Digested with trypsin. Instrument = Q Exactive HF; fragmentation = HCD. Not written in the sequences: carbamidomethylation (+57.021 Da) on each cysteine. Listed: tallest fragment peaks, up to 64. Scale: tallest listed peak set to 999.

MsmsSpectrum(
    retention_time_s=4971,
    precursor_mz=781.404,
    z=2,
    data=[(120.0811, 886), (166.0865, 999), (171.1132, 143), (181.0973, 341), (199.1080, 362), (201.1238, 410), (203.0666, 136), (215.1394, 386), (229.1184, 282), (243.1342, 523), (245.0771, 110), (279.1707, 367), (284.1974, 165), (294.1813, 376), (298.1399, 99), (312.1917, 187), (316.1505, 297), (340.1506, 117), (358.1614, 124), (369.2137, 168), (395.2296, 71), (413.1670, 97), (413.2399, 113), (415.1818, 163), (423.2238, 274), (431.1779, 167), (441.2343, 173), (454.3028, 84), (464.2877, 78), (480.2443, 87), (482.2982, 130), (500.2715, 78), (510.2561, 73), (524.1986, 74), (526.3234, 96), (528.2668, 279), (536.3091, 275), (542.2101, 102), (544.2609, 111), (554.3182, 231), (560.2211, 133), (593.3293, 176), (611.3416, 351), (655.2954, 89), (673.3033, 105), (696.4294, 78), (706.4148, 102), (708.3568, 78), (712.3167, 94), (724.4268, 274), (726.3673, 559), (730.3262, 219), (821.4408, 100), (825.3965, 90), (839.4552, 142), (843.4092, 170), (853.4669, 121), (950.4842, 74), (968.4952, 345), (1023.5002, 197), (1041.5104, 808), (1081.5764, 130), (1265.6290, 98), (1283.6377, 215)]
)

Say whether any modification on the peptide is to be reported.
None.

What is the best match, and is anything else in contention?
- LEPTIGLEDLSDLF (very strong, 99%)

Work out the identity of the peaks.
120.0811 is immonium F, 166.0865 is y1, 171.1132 is internal-IG, 181.0973 is internal-PT-18, 199.1080 is internal-PT, 201.1238 is internal-LS, 203.0666 is internal-SD, 215.1394 is a2, 229.1184 is internal-DL, 243.1342 is b2, 245.0771 is internal-ED, 279.1707 is y2, 284.1974 is internal-IGL, 298.1399 is internal-DLS-18, 312.1917 is a3, 316.1505 is internal-DLS, 340.1506 is internal-LED-18, 358.1614 is internal-LED, 369.2137 is internal-PTIG, 413.2399 is a4, 415.1818 is internal-GLED, 423.2238 is b4-18, 431.1779 is internal-DLSD, 441.2343 is b4, 482.2982 is internal-PTIGL, 526.3234 is a5, 536.3091 is b5-18, 554.3182 is b5, 593.3293 is b6-18, 611.3416 is b6, 696.4294 is a7, 706.4148 is b7-18, 724.4268 is b7, 853.4669 is b8, 950.4842 is b9-18, 968.4952 is b9, 1081.5764 is b10, 1265.6290 is b12-18, 1283.6377 is b12